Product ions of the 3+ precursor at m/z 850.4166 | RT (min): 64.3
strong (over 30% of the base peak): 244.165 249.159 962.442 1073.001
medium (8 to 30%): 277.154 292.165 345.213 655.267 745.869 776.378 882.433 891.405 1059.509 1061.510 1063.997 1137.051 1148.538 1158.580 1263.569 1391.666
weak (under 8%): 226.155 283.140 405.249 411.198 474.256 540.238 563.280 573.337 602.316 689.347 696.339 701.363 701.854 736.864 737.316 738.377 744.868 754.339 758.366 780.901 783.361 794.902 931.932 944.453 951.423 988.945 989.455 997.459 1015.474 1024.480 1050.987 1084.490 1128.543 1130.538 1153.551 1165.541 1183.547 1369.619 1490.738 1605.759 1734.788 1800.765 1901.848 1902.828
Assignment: LYKPANQEDVKDSVADSSQETPK
Certainty: 0.99
Also possible: nothing close
Mods: none; Calculated monoisotopic mass: 2548.2293 Da; Precursor mass error: -0.5 ppm; Matched intensity: 85%; Backbone bonds with an ion: 20 of 22; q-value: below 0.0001
Peak labels: [(244.165, "y2"), (345.213, "y3"), (474.256, "y4"), (602.316, "y5"), (689.347, "y6"), (776.378, "y7"), (891.405, "y8"), (962.442, "y9"), (1061.510, "y10"), (1148.538, "y11"), (1263.569, "y12"), (1391.666, "y13"), (696.339, "y13++"), (1490.738, "y14"), (745.869, "y14++"), (1605.759, "y15"), (1734.788, "y16"), (931.932, "y17++"), (1024.480, "y19++"), (1073.001, "y20++"), (1137.051, "y21++"), (277.154, "b2"), (405.249, "b3"), (573.337, "b5"), (1059.509, "b9"), (1158.580, "b10"), (744.868, "b13++"), (1153.551, "b21++"), (226.155, "y2-H2O"), (758.366, "y7-H2O"), (1130.538, "y11-H2O"), (736.864, "y14-H2O++"), (1015.474, "y19-H2O++"), (1063.997, "y20-H2O++"), (1128.543, "y21-NH3++"), (249.159, "a2"), (283.140, "internal-PAN"), (292.165, "internal-YK"), (411.198, "internal-PANQ"), (540.238, "internal-PANQE"), (655.267, "internal-PANQED")]

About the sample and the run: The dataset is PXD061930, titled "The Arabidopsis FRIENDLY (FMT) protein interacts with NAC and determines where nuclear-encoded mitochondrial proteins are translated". Sample species: Arabidopsis thaliana. The protease here was trypsin. Measured on Q Exactive Plus.